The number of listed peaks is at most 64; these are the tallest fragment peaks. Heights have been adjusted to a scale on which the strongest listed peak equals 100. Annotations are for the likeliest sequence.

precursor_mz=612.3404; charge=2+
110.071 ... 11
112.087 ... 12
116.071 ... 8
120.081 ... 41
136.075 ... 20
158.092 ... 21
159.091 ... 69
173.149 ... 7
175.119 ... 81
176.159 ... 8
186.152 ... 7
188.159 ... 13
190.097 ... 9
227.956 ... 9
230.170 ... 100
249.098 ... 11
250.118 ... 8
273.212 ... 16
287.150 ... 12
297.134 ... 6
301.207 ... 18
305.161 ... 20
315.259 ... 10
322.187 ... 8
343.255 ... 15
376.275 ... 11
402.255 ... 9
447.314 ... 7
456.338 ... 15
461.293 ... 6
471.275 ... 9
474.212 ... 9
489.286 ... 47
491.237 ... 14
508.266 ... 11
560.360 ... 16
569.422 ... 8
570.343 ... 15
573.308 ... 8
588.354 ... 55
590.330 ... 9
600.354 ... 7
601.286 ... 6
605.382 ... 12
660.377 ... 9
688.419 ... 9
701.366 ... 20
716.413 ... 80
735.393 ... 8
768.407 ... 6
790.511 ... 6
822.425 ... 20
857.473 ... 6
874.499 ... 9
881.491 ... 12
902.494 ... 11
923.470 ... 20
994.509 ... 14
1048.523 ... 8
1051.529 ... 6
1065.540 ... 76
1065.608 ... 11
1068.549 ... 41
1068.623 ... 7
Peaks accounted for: {"y1": 175.119, "y2": 322.187, "y3": 508.266, "y5": 735.393, "y6": 822.425, "y7": 923.470, "b1": 301.207, "b2": 402.255, "b3": 489.286, "b4": 588.354, "b5": 716.413, "b6": 902.494, "y1-NH3": 158.092, "y2-NH3": 305.161, "y3-NH3": 491.237, "b3-H2O": 471.275, "b4-H2O": 570.343, "a1": 273.212, "a3": 461.293, "a4": 560.360, "a5": 688.419, "a6": 874.499, "immonium R-NH3": 112.087, "immonium F": 120.081, "immonium W": 159.091, "tag ion": 230.170}
Best match: [+229.1629]-ATSVQWFR
How sure: high, 99%
Other possibilities: -
Elemental formula: C54[13C]4H87N14[15N]O14; Calculated mass: 1222.6661 Da; Error: +0.1 ppm; Explained intensity: 61%; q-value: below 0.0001; Precursor neutral mass: 1222.666 Da; Order not shown by the fragments: none

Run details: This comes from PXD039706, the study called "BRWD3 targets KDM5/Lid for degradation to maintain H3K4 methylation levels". The origin of the sample is Drosophila melanogaster. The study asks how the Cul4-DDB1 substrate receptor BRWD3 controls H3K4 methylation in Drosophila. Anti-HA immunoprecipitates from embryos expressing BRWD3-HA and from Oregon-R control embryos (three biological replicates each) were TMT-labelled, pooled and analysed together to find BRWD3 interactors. Sample details: material: embryos; time: 18-24 h after egg laying; extract: anti-HA immunoprecipitation; mixed conditions: BRWD3-HA IP and Oregon-R control IP, 3 replicates each. Protein digestion was performed with trypsin. Instrument: Orbitrap Fusion (fragmentation by HCD).